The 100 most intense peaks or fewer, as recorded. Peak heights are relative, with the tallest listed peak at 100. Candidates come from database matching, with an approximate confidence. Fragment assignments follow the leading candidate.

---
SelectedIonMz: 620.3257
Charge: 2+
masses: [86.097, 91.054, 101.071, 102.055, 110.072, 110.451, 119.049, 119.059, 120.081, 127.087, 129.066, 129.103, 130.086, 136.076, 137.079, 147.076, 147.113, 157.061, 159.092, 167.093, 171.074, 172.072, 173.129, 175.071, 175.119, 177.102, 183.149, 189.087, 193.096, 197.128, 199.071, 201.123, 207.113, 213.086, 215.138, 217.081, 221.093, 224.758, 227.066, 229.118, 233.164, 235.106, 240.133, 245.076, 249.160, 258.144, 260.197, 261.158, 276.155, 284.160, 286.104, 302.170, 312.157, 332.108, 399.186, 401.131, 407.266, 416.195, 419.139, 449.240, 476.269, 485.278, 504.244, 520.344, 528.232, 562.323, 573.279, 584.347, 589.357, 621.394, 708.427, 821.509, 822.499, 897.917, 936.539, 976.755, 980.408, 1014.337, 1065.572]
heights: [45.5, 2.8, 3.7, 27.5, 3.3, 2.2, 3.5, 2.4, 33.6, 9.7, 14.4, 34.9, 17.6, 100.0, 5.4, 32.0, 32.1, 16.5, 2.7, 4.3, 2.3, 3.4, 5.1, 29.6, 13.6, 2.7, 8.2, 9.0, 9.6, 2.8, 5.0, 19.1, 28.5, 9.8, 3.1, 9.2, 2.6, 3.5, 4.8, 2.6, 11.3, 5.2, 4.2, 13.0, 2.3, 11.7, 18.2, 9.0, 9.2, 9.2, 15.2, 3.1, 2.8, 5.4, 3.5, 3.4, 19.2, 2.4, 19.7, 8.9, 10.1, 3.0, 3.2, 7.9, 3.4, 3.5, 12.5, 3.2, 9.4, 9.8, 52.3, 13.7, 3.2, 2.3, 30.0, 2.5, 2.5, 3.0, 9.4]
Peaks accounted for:
147.113 → y1
260.197 → y2
407.266 → y3
520.344 → y4
708.427 → y6
821.509 → y7
936.539 → y8
1065.572 → y9
175.071 → b2
419.139 → b4
129.103 → y1-H2O
130.086 → y1-NH3
157.061 → b2-H2O
286.104 → b3-H2O
401.131 → b4-H2O
147.076 → a2
173.129 → int IS-CO
189.087 → int ST
197.128 → int TL-H2O
199.071 → int SE-H2O
201.123 → int IS
215.138 → int TL
217.081 → int SE
227.066 → int ED-H2O
229.118 → int DI
233.164 → int LF-CO
245.076 → int ED
261.158 → int LF
284.160 → int IST-H2O
302.170 → int IST
332.108 → int SED
449.240 → int STLF
86.097 → imm L/I
102.055 → imm E
120.081 → imm F
Likeliest peptide: SSEDISTLFIK (confident, 99%)
Modifications: none | Molecular formula: C55H90N12O20 | Calculated monoisotopic mass: 1238.6394 Da | Error: -2.1 ppm | Bond coverage: 8 of 10 | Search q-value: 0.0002 | Protein: MTHFR SAM-binding regulatory domain-containing protein (BJF96_g5982, A0A366NYS4) | Species: Verticillium dahliae | Precursor neutral mass: 1238.637 Da | Residues the ladder does not order: S6-T7

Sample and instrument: Origin (species): Verticillium dahliae JR2. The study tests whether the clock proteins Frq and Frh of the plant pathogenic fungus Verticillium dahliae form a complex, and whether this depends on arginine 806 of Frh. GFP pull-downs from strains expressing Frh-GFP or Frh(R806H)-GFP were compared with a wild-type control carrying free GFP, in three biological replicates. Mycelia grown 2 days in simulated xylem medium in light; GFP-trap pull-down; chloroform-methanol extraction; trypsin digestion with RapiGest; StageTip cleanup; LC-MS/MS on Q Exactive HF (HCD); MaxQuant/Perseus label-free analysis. Sample details: strain: JR2; material: mycelium; medium: simulated xylem medium; time: 2 days; extract: GFP pull-down eluate. Enzyme used for proteolysis: trypsin. Spectrometer: Q Exactive HF. Fragments with a clear isotope pattern were recalculated as singly charged ions.